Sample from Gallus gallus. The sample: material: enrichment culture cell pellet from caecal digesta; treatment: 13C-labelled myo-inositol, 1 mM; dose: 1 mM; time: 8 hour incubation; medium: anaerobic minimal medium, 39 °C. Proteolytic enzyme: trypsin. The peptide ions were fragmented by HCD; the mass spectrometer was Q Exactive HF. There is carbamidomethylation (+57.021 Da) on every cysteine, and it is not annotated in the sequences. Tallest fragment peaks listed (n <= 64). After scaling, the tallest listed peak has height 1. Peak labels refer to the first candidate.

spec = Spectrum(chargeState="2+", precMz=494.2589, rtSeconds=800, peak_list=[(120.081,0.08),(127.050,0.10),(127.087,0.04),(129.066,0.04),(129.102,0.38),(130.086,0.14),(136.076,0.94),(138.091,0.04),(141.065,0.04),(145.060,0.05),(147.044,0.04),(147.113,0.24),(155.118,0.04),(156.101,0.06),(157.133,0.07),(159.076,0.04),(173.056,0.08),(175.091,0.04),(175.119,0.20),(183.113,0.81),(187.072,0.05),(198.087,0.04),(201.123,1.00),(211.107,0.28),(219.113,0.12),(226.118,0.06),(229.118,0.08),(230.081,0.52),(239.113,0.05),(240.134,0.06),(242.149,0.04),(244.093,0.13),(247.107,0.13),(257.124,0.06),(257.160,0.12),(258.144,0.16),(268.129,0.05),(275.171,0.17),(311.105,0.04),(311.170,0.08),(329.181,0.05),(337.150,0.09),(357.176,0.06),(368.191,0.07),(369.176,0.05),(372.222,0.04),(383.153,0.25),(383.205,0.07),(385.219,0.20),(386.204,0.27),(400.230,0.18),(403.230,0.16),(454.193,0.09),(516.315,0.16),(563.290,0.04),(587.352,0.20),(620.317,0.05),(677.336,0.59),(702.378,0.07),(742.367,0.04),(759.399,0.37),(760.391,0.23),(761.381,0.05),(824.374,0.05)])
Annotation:
147.113	y1
275.171	y2
403.230	y3
516.315	y4
587.352	y5
702.378	y6
759.399	y7
229.118	b2
129.102	y1-18
130.086	y1-17
257.160	y2-18
385.219	y3-18
386.204	y3-17
742.367	y7-17
211.107	b2-18
268.129	b3-18
383.153	b4-18
454.193	b5-18
824.374	b8-17
201.123	a2
258.144	a3
244.093	int(GDA)
357.176	int(GDAI)
Interpretation: EVGDAIQQK
Match probability: 0.99
Alternative assignments: -
Chemical formula: C41H70N12O16 | Monoisotopic mass: 986.5033 Da | Precursor error: -0.0 ppm | Explained intensity: 46% | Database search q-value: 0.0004 | Measured neutral mass: 986.503 Da
Likely interfering peptide: YM(ox)GGYPQR, charge 2, m/z 494.22; its peaks: y1 175.119, b2 311.105, y3 400.230, y4 563.290, y5 620.317, y6 677.336